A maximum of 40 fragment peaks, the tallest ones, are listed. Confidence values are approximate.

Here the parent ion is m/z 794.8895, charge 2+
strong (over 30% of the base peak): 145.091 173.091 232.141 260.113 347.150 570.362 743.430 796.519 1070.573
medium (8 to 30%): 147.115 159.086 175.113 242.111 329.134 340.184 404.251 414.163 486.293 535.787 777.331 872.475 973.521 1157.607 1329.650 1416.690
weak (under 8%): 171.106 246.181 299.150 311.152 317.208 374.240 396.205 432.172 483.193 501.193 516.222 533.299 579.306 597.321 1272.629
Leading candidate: TASGDSPTEPLESAVK 99%
Modified residues: none
Molecular formula: C66H109N17O28
Mass error: +1.0 ppm
Share of listed intensity explained: 42%
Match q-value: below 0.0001
Observed mass: 1587.764 Da
Order not shown by the fragments: T1-A2, P10-L11, S13-A14
Interpreted peaks: 147.12 [y1], 246.18 [y2], 404.25 [y4], 533.30 [y5], 743.43 [y7], 872.48 [y8], 973.52 [y9], 1070.57 [y10], 535.79 [y10++], 1157.61 [y11], 579.31 [y11++], 1272.63 [y12], 1329.65 [y13], 1416.69 [y14], 173.09 [b2], 432.17 [b5], 242.11 [b3-H2O], 414.16 [b5-H2O], 501.19 [b6-H2O], 597.32 [int. PLESAV]

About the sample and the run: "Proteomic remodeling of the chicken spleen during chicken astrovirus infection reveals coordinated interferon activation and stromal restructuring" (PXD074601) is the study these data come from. Sample from Gallus gallus. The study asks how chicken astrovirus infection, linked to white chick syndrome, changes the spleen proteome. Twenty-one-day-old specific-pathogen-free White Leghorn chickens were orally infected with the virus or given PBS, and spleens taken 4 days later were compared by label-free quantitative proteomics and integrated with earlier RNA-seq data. Conditions of this sample: strain: specific-pathogen-free White Leghorn; material: spleen; time: 4 days post-infection. Cleavage enzyme: trypsin. These spectra were measured on Q Exactive.